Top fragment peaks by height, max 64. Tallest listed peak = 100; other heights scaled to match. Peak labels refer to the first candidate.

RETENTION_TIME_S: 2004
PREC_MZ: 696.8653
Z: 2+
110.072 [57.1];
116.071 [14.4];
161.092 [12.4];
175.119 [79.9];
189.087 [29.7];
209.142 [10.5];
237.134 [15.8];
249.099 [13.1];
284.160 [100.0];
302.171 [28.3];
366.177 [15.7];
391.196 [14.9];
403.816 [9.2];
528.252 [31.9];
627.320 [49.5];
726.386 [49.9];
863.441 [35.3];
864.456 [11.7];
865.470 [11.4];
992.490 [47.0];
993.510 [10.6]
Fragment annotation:
284.16	b3-H2O
175.12	y1
110.07	imm. H
726.39	y6
627.32	y5
992.49	y8
863.44	y7
528.25	y4
189.09	b2
302.17	b3
237.13	int HV
366.18	int VEH
391.20	y3
161.09	a2
865.47	b8
Shortlist: {"STLVEHVVHTDR": "firm"}
Modifications: none; Formula: C59H97N19O20; Calculated monoisotopic mass: 1391.7157 Da; Matched intensity: 89%; Bond coverage: 9 of 11; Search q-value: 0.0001; Neutral mass: 1391.716 Da

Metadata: The sample comes from Microbacterium sp. LEw-1055. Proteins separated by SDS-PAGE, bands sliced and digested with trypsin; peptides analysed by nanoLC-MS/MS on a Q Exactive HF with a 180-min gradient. Conditions of this sample: strain: Viu22. Digestion: trypsin. Instrument used: Q Exactive HF.